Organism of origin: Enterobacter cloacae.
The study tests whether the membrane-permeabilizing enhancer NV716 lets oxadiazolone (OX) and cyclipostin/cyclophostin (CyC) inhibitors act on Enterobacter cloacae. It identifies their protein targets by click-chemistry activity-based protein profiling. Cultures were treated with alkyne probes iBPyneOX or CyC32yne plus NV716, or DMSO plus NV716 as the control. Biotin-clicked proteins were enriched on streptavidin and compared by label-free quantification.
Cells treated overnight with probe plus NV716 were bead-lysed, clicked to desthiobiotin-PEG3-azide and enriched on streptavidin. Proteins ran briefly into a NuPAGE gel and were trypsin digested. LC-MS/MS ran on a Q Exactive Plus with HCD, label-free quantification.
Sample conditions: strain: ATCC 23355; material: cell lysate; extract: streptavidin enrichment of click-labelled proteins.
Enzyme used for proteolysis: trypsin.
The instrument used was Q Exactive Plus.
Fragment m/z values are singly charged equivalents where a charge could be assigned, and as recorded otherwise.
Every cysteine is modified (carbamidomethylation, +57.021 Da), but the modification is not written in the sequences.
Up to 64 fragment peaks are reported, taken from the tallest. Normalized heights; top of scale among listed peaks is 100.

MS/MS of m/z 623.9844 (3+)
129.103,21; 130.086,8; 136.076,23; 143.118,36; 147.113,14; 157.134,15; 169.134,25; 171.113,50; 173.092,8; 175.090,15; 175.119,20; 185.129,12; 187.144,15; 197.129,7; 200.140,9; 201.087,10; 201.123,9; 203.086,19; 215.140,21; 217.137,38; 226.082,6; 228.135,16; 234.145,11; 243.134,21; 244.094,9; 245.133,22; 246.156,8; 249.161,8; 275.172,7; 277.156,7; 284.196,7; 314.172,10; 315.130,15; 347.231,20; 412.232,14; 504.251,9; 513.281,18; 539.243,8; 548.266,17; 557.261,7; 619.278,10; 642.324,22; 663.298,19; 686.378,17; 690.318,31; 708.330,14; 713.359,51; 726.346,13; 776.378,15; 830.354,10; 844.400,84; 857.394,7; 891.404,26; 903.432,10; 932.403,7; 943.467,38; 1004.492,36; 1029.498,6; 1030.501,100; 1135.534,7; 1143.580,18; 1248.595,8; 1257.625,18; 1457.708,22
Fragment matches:
y1 +K	147.113
y3 +GA	275.172
y4 +H	412.232
y5 +T	513.281
y6 +E	642.324
y7 +A	713.359
y8 +M	844.400
y9 +V	943.467
y10 +S	1030.501
y11 +L	1143.580
y12 +N	1257.625
y14 +AE	1457.708
b2 +VA	171.113
b3 +L	284.196
y1-H2O	129.103
y1-NH3	130.086
y2-H2O	200.140
y2-NH3	201.123
a2	143.118
internal AL-CO	157.134
internal EA-CO	173.092
internal MA-CO	175.090
internal AL	185.129
internal EA	201.087
internal MA	203.086
internal LE-CO	215.140
internal EN-H2O	226.082
internal NL	228.135
internal LE	243.134
internal EN	244.094
internal ALE	314.172
internal AEN	315.130
Top hit: VALEAENLSVMAETHGAK
Assignment confidence: 0.99
Elemental formula: C79H132N22O28S
Calculated mass: 1868.9302 Da
Precursor error: +0.6 ppm
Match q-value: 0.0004
Measured neutral mass: 1868.931 Da
Residues the ladder does not order: V1-A2, A5-E6, G16-A17